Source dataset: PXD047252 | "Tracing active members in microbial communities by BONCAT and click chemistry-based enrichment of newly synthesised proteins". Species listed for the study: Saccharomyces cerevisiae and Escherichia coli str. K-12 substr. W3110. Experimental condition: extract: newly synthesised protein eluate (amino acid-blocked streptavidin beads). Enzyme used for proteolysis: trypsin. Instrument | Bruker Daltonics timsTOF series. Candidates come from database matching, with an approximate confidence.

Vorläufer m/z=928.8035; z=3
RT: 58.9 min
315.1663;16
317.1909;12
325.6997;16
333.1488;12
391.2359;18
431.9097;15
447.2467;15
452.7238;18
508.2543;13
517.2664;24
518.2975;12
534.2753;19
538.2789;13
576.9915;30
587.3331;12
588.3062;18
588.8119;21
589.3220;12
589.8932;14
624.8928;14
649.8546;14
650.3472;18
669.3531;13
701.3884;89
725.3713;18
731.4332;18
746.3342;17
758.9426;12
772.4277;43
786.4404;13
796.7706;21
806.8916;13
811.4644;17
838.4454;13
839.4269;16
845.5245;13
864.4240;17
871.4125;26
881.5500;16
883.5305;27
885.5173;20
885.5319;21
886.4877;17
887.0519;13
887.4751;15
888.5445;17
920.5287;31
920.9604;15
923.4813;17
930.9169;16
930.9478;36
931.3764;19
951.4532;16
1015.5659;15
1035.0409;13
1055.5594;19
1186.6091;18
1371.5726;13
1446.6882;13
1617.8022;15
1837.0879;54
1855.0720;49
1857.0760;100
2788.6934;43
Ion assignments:
317.1909: y3 +AAR
517.2664: y5 +AE
588.3062: y6 +A
701.3884: y7 +L
772.4277: y8 +A
885.5173: y9 +I
1617.8022: y16
315.1663: b4
920.9604: y18-H2O²⁺
838.4454: b9-NH3
Peptide call: SGGLVVNDIAQLAGMSEQEIALAAEAAR
ID confidence: 0.90
Other contenders: nothing close
Mods: none | Formula: C117H198N34O42S | Intensity explained: 19% | Bond coverage: 8 of 27 | Protein match: Dipeptidyl carboxypeptidase (dcp, P24171) | Residues: 182-209 | Taxon: Escherichia coli | Neutral mass: 2783.389 Da